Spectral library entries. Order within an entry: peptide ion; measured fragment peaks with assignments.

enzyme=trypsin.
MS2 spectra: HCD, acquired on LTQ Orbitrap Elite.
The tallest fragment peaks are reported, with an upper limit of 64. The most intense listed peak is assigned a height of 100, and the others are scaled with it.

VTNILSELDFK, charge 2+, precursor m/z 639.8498
mass: 120.0805; height: 46; id: imm F | mass: 128.1062; height: 7 | mass: 129.1019; height: 21; id: y1-H2O | mass: 136.0756; height: 37 | mass: 143.1164; height: 9 | mass: 147.1116; height: 6; id: y1 | mass: 156.0760; height: 6 | mass: 157.1319; height: 8 |
mass: 171.1124; height: 6 | mass: 173.1282; height: 34; id: a2 | mass: 178.3190; height: 7 | mass: 183.1115; height: 12; id: b2-H2O | mass: 199.1790; height: 8 | mass: 200.1390; height: 29; id: int NI-CO | mass: 201.1229; height: 28; id: b2 | mass: 207.1123; height: 6 |
mass: 216.0958; height: 16; id: int TN | mass: 228.1339; height: 19; id: int NI | mass: 255.1447; height: 6 | mass: 272.1691; height: 8 | mass: 275.1234; height: 7 | mass: 283.1426; height: 11 | mass: 293.1365; height: 8 | mass: 294.1807; height: 23; id: y2 |
mass: 297.1538; height: 22; id: b3-H2O | mass: 311.1368; height: 7 | mass: 312.1527; height: 14 | mass: 315.1649; height: 31; id: b3 | mass: 329.1821; height: 8; id: int TNI | mass: 340.1501; height: 23 | mass: 341.2175; height: 14; id: int NIL | mass: 382.1749; height: 7 |
mass: 400.2519; height: 15; id: a4 | mass: 409.2067; height: 15; id: y3 | mass: 411.1856; height: 16 | mass: 428.2477; height: 15; id: b4 | mass: 457.2512; height: 7 | mass: 472.2833; height: 7 | mass: 522.2914; height: 10; id: y4 | mass: 526.3251; height: 7 |
mass: 558.2675; height: 9 | mass: 563.8363; height: 7 | mass: 614.3377; height: 11 | mass: 645.3670; height: 19 | mass: 651.3328; height: 11; id: y5 | mass: 672.3957; height: 13 | mass: 680.8875; height: 45 | mass: 687.2944; height: 9 |
mass: 728.3622; height: 12 | mass: 738.3662; height: 66; id: y6 | mass: 743.4324; height: 9 | mass: 754.4211; height: 27 | mass: 761.3337; height: 6 | mass: 773.4339; height: 7 | mass: 789.9349; height: 14 | mass: 834.4233; height: 7; id: y7-NH3 |
mass: 837.4216; height: 19 | mass: 838.4168; height: 27 | mass: 842.5167; height: 8 | mass: 851.4499; height: 100; id: y7 | mass: 964.5289; height: 29; id: y8 | mass: 1061.5693; height: 12 | mass: 1078.5790; height: 43; id: y9 | mass: 1179.6229; height: 17; id: y10
How sure: very strong, 99%